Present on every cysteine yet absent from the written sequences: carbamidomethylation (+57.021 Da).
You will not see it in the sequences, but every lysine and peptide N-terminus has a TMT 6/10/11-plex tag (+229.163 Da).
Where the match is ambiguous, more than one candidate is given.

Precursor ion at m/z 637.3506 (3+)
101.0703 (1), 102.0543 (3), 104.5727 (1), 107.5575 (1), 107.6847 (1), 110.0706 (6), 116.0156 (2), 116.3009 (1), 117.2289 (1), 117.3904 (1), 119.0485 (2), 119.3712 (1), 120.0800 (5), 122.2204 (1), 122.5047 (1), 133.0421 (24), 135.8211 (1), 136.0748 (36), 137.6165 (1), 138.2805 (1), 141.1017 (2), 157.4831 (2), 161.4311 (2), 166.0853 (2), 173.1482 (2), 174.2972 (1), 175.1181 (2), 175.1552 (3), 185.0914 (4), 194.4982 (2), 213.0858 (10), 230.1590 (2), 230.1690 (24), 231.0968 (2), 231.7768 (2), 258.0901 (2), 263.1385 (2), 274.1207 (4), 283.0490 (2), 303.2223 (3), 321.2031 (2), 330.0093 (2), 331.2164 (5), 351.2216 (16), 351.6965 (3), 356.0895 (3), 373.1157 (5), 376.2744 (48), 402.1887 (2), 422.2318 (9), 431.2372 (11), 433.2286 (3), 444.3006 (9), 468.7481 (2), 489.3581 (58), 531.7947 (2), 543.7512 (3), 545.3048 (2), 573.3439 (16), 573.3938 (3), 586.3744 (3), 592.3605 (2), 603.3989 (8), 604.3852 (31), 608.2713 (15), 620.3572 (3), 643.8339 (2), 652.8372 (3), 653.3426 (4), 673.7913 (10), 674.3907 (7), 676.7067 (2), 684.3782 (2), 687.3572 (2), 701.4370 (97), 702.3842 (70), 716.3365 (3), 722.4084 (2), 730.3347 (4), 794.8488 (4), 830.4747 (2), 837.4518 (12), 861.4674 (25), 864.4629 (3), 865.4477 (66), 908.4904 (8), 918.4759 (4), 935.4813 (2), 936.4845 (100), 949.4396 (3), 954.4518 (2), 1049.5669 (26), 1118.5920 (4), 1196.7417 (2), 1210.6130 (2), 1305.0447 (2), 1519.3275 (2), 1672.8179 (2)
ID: TIEEYAICPDLK
Reliability: 99%
Competing matches: none close
Chemical formula: C80[13C]8H142N16[15N]2O26S; Calculated monoisotopic mass: 1909.0272 Da; Precursor mass error: +1.4 ppm; Explained intensity: 81%; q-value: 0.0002; Source protein: Phosphoglucomutase 1 (PGM1, A0ABI7YEA0); Observed mass: 1909.030 Da; Order not shown by the fragments: none
Peak assignments:
m/z 102.05: Imm-E
m/z 133.04: Imm-C(cam)
m/z 136.07: Imm-Y
m/z 185.09: int PD-CO
m/z 213.09: int PD
m/z 230.17: cleaved tag
m/z 258.09: int CP
m/z 274.12: int IC
m/z 303.22: a1
m/z 331.22: b1
m/z 351.22: y4++
m/z 373.12: int CPD
m/z 376.27: y1
m/z 422.23: y5-H2O++
m/z 431.24: y5++
m/z 444.30: b2
m/z 489.36: y2
m/z 573.34: b3
m/z 586.37: y3-H2O
m/z 604.39: y3
m/z 674.39: a4
m/z 684.38: b4-H2O
m/z 701.44: y4
m/z 702.38: b4
m/z 837.45: a5
m/z 861.47: y5
m/z 865.45: b5
m/z 908.49: a6
m/z 918.48: b6-H2O
m/z 936.48: b6
m/z 1049.57: b7

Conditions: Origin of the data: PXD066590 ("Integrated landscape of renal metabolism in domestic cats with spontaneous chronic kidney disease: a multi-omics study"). The origin of the sample is Felis catus. The sample: material: kidney cortex. Digestion protease: trypsin. Run on Orbitrap Fusion Lumos.